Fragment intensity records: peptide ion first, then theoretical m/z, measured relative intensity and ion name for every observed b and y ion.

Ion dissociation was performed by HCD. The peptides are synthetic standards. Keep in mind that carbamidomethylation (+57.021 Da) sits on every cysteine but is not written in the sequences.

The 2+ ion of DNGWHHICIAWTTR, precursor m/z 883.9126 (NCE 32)
175.119 16 y1
230.077 6 b2
287.099 17 b3
377.214 11 y3
563.294 11 y4
579.298 26 y9^2
610.237 26 b5
634.331 19 y5
647.827 45 y10^2
747.296 15 b6
747.415 8 y6
769.378 6 y12^2
826.399 29 y13^2
860.380 14 b7
907.445 61 y7
1020.530 65 y8
1157.588 100 y9
1204.532 10 b10
1294.647 26 y10

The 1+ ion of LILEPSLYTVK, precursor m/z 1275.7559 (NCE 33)
147.113 3 y1
227.175 22 b2
246.181 5 y2
340.259 14 b3
347.229 12 y3
469.302 15 b4
510.292 31 y4
623.376 11 y5
653.387 7 b6
710.408 4 y6
766.471 7 b7
807.461 100 y7
929.534 6 b8
936.504 13 y8
1030.582 4 b9
1049.588 13 y9
1129.650 2 b10
1162.672 2 y10

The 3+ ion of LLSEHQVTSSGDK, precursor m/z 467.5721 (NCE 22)
227.175 11 b2
297.640 1 y6^2
314.207 1 b3
319.161 1 y3
354.687 1 b6^2
404.222 1 b7^2
406.193 1 y4
454.745 1 b8^2
479.733 9 y9^2
493.225 3 y5
544.254 2 y10^2
587.770 100 y11^2
594.273 5 y6
627.802 1 b12^2
644.312 30 y12^2
693.341 3 y7
708.367 1 b6
807.436 1 b7
821.400 3 y8
958.459 1 y9

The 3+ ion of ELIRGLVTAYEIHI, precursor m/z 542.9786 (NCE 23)
132.102 17 y1
243.134 6 b2
269.161 13 y2
337.679 23 y5^2
341.716 10 b6^2
373.198 14 y6^2
382.245 19 y3
391.250 10 b7^2
423.721 42 y7^2
441.774 15 b8^2
473.256 6 y8^2
477.293 22 b9^2
511.287 27 y4
636.359 5 y11^2
674.351 100 y5
682.425 19 b6
692.901 19 y12^2
745.388 47 y6
749.443 4 y13^2
781.493 32 b7
846.436 63 y7
882.541 10 b8
945.504 7 y8
953.578 18 b9

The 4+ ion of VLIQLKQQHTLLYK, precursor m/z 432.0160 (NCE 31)
147.113 59 y1
213.160 33 b2
310.176 69 y2
387.729 6 y6^2
423.260 33 y3
467.273 19 y11^3
504.968 80 y12^3
515.788 6 y8^2
536.344 16 y4
542.663 22 y13^3
579.835 54 y9^2
636.377 100 y10^2
637.392 53 y5
700.406 58 y11^2
756.948 32 y12^2
774.451 24 y6
902.509 10 y7
1030.568 28 y8
1158.663 5 y9

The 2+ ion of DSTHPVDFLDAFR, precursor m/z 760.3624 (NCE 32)
175.119 7 y1
203.066 1 b2
322.187 1 y2
393.224 18 y3
441.173 18 b4
508.251 2 y4
538.226 1 b5
540.280 4 y9^2
608.809 8 y10^2
621.336 2 y5
637.294 1 b6
659.333 1 y11^2
702.849 3 y12^2
752.321 3 b7
768.404 14 y6
883.431 11 y7
899.389 1 b8
982.499 7 y8
1079.552 100 y9
1127.500 2 b10
1198.537 1 b11
1216.611 2 y10

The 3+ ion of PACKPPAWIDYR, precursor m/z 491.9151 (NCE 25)
169.097 19 b2
175.119 2 y1
229.115 1 b4^2
277.641 6 b5^2
283.650 2 y4^2
326.168 5 b6^2
329.128 7 b3
338.182 100 y2
361.686 17 b7^2
376.690 3 y5^2
453.209 17 y3
454.726 20 b8^2
457.223 6 b4
460.735 1 y7^2
509.261 29 y8^2
511.268 6 b9^2
554.276 3 b5
566.293 20 y4
568.781 65 b10^2
573.309 9 y9^2
650.313 1 b11^2
651.328 1 b6
653.324 25 y10^2
688.843 35 y11^2
722.365 6 b7
752.373 14 y5
823.410 4 y6
908.445 3 b8
920.462 5 y7
1017.515 20 y8
1145.610 1 y9

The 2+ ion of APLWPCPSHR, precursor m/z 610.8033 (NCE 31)
169.097 15 b2
175.119 11 y1
282.181 15 b3
377.177 6 y6^2
468.261 10 b4
470.216 8 y7^2
496.263 9 y4
575.285 3 y9^2
656.293 2 y5
753.346 100 y6
939.425 18 y7
1052.509 13 y8

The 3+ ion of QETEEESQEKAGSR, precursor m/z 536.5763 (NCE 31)
258.108 22 b2
319.172 15 y3
390.210 27 y4
431.723 35 y8^2
496.244 42 y9^2
518.305 24 y5
560.765 100 y10^2
625.286 54 y11^2
675.810 94 y12^2
740.332 15 y13^2

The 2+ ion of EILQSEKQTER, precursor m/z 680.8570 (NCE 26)
175.119 10 y1
243.134 30 b2
304.162 2 y2
356.218 11 b3
405.209 8 y3
439.222 2 y7^2
484.277 7 b4
503.252 23 y8^2
533.268 14 y4
559.794 100 y9^2
571.309 3 b5
616.336 18 y10^2
661.363 22 y5
700.351 3 b6
790.405 15 y6
828.446 1 b7
877.437 54 y7
956.505 3 b8
1005.496 34 y8
1057.552 1 b9
1118.580 22 y9
1186.595 5 b10